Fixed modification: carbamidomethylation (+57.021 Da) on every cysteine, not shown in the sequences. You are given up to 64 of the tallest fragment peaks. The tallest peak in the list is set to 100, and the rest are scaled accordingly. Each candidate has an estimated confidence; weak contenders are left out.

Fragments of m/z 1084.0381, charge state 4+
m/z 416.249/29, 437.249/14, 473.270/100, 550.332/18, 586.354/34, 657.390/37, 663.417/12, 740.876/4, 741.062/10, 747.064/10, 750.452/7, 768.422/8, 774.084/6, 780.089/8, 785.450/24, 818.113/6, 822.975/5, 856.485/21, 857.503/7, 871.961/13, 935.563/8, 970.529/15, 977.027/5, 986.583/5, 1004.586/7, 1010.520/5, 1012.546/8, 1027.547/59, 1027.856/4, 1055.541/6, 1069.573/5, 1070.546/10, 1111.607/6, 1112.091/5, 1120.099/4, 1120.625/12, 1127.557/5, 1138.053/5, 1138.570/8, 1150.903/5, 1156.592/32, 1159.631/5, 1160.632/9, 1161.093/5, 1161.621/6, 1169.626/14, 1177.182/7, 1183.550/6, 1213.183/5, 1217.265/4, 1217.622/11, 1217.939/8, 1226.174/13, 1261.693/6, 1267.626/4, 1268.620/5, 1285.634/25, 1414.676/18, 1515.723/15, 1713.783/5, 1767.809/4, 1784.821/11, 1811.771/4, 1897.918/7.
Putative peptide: TVVHLLSGKS[+79.9663]PKKSAEPLANTVLAS[+79.9663]ETEEEGNAQALGPTAK
How sure: 0.75
Also possible: TVVHLLSGKSPKKS[+79.9663]AEPLANTVLAS[+79.9663]ETEEEGNAQALGPTAK (confidence 0.20)
Source protein: Treacle protein (Tcof1, O08784); Taxon: Mus musculus
Peak annotations under the best match: 416.25 is y4 | 473.27 is y5 | 586.35 is y6 | 657.39 is y7 | 785.45 is y8 | 856.49 is y9 | 970.53 is y10 | 1027.55 is y11 | 1156.59 is y12 | 1285.63 is y13 | 1414.68 is y14 | 1515.72 is y15 | 1811.77 is y17 | 437.25 is b4 | 550.33 is b5 | 663.42 is b6 | 750.45 is b7 | 935.56 is b9 | 871.96 is b16^2+ | 977.03 is b18^2+ | 1012.55 is b19^2+ | 1069.57 is b20^2+ | 1120.10 is b21^2+ | 747.06 is b21^3+ | 1169.63 is b22^2+ | 780.09 is b22^3+ | 1226.17 is b23^2+ | 1261.69 is b24^2+ | 768.42 is y8-17 | 1010.52 is y11-17 | 1267.63 is y13-18 | 1713.78 is y17-98 | 1784.82 is y18-98 | 1897.92 is y19-98 | 1004.59 is b10-98 | 822.98 is b16-98^2+ | 1177.18 is b23-98^2+ | 857.50 is y9 13C | 1268.62 is y13-18 13C

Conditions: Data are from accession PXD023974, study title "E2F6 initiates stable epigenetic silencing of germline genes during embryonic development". The sample was prepared from Mus musculus. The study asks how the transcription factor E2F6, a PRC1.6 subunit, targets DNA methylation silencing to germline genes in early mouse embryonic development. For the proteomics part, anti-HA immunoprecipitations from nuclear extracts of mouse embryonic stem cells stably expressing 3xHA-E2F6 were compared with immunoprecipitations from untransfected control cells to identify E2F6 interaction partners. Experimental condition: strain: E14TG2a embryonic stem cells; material: nuclear extract; genotype: 3xHA-E2F6 expressing; treatment: anti-HA immunoprecipitation. The instrument in this experiment was Q Exactive Plus.